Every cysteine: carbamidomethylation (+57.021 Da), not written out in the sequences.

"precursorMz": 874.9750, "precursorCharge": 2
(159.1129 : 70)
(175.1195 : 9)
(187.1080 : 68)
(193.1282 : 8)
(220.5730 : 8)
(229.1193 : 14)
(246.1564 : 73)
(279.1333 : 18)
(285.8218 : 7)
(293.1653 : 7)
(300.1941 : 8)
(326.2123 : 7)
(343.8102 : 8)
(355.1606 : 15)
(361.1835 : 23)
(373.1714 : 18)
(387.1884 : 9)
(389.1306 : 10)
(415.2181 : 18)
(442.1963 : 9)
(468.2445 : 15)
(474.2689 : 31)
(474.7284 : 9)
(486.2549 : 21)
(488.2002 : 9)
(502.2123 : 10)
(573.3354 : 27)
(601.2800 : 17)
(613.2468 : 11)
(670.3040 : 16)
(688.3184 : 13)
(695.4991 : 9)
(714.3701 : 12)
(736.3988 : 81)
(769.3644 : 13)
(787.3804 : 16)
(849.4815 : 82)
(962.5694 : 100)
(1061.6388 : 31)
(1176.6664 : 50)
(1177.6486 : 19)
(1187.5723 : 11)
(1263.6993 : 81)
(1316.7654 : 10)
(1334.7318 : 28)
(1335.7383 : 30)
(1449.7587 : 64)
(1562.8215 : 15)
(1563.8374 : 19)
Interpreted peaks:
175.12  y1
246.16  y2
361.18  y3
474.27  y4
573.34  y5
736.40  y6
849.48  y7
962.57  y8
1061.64  y9
1176.67  y10
1263.70  y11
1334.73  y12
1449.76  y13
187.11  b2
300.19  b3
415.22  b4
486.25  b5
688.32  b7
787.38  b8
468.24  b5-H2O
670.30  b7-H2O
769.36  b8-H2O
159.11  a2
229.12  int(ID)
373.17  int(ASDV)
387.19  int(IDAS)
389.13  int(DASD)
1335.74  y12 isotope
Call: SVIDASDVILYVLDAR
Confidence in the match: firm
Calculated monoisotopic mass: 1747.9356 Da | Source protein: Nuclear GTP-binding protein NUG1 (NUG1, P40010) | Stretches of unproven order: S1-V2

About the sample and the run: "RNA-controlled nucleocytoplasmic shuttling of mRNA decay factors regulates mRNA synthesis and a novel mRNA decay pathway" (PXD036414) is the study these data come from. Source species: Saccharomyces cerevisiae. The study asks how nucleocytoplasmic shuttling of the yeast mRNA decay factor Xrn1, imported by the karyopherin Kap120 through two nuclear localization sequences, controls mRNA synthesis and decay. Proteomics runs profile the interactome of FLAG-tagged Xrn1 purified from yeast. Recorded for this sample: treatment: anti-FLAG pull-down (bait Xrn1-FLAG); extract: SDS-PAGE in-gel tryptic digest. The protease here was trypsin. MS/MS on Q Exactive, fragmentation by HCD.